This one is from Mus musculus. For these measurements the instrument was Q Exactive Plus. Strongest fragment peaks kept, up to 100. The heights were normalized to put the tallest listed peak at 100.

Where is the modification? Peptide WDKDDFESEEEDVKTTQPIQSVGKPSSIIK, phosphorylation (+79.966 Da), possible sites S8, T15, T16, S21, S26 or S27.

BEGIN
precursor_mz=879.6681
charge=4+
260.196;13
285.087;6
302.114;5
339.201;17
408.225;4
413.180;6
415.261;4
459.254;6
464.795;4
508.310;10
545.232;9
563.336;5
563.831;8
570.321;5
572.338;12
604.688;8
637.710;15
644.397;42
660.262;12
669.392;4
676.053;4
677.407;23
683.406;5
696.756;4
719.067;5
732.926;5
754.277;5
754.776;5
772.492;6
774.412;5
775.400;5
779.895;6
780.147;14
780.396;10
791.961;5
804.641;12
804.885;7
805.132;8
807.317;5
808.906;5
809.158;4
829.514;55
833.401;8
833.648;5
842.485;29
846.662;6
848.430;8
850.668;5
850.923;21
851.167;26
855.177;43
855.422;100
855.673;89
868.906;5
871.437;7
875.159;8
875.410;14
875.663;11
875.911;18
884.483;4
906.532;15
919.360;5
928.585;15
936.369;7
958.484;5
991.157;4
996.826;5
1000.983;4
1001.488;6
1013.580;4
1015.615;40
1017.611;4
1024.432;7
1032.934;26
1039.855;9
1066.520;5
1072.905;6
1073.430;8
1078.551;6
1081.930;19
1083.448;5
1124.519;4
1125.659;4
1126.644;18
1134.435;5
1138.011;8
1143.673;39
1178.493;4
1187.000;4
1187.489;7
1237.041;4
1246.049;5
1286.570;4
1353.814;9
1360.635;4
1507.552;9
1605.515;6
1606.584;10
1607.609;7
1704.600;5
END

Ion evidence (y18(3+) at 637.710, y16(2+) at 842.485 and y17(2+) at 906.532) fits S8, not T15. For y18(3+) at 637.710, y16(2+) at 842.485 and y17(2+) at 906.532, S8 gives a match and placement on T16 gives none. The ions y16(2+) at 842.485, y10 at 1015.615 and y11 at 1143.673 fit S8 and not S21. WDKDDFES(+79.97)EEEDVKTTQPIQSVGKPSSIIK, modified at S8.

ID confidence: 0.99
Peak annotations:
y2 +IK	260.20
y6	644.40
y7 +K	772.49
y8 +G	829.51
y8(2+)	415.26
y9 +V	928.59
y9(2+)	464.80
y10 +S	1015.62
y10(2+)	508.31
y11 +Q	1143.67
y11(2+)	572.34
y13 +PI	1353.81
y13(2+)	677.41
y15(2+) +TQ	791.96
y16(2+) +T	842.49
y17(2+) +K	906.53
y17(3+)	604.69
y18(3+) +V	637.71
y19(2+) +D	1013.58
y19(3+)	676.05
y20(3+) +E	719.07
y26(3+)	991.16
b2 +WD	302.11
b4 +KD	545.23
b5 +D	660.26
b6 +F	807.32
b7 +E	936.37
b12	1605.52
b13 +V	1704.60
b17(2+)	1081.93
b19(2+) +PI	1187.00
y11-18	1125.66
y11-17	1126.64
y11-18(2+)	563.34
y11-17(2+)	563.83
y14-17(2+)	732.93
b3-17	413.18
b7-17	919.36
b9-98	1134.44
b11-98(2+)	696.76
b12-98	1507.55
b12-98(2+)	754.28
b17-98(2+)	1032.93
b17-18(2+)	1072.91
b17-17(2+)	1073.43
b19-98(2+)	1138.01
b19-17(2+)	1178.49
prec-98(4+)	855.18
prec-18(4+)	875.16
prec-17(4+)	875.41
internal-QPI	339.20
internal-KTTQ	459.25
b12-98(2+)+i	754.78
prec-98(4+)+i	855.42
prec-98(4+)+2i	855.67
prec-17(4+)+i	875.66
prec-17(4+)+2i	875.91
b19(2+)+i	1187.49